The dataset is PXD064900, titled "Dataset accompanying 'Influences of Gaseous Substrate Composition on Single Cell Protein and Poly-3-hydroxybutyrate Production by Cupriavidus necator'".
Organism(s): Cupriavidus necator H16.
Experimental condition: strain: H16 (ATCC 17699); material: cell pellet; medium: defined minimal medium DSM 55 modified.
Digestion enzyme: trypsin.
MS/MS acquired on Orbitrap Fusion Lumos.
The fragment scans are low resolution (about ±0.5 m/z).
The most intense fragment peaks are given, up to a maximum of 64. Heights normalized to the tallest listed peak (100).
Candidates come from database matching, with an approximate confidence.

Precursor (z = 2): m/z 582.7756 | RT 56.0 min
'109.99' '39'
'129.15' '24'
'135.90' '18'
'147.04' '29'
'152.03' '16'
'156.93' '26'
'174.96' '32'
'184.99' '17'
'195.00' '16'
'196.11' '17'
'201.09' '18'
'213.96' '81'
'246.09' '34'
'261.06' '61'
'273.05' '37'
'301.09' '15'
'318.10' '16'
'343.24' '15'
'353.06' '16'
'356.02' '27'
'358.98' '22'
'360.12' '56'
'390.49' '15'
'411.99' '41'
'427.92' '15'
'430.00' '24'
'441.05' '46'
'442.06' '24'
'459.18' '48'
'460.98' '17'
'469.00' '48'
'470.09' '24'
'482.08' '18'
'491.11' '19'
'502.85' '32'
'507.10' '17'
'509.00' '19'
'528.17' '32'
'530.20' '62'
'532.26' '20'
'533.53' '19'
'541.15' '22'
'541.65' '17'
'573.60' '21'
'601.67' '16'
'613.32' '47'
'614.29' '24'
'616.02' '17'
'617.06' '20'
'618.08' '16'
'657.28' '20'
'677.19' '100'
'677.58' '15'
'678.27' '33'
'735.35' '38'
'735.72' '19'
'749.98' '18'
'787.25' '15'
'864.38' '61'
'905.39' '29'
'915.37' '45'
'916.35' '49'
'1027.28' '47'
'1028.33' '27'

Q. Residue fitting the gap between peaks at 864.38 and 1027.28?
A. The match is tyrosine (Y): gap 162.90, residue mass 163.06.

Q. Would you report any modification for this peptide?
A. No reportable modification.

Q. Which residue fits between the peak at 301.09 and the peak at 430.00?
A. Spacing 128.91 -> glutamate (E), residue mass 129.04.

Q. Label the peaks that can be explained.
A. 135.90 Imm-Y, 174.96 y1, 273.05 a2, 301.09 b2, 430.00 b3, 532.26 y4-NH3, 573.60 p-H2O 2+, 616.02 b5, 678.27 y5, 735.35 y6, 864.38 y7, 1027.28 y8, 1028.33 y8 13C

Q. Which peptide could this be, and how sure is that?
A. HYEGEQFVR
Certainty: 99%

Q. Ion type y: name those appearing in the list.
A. y1, y5, y6, y7 and y8.

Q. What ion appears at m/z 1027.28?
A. The ion y8 gives the peak at m/z 1027.28; it corresponds to the last 8 residues (YEGEQFVR), charge 1+.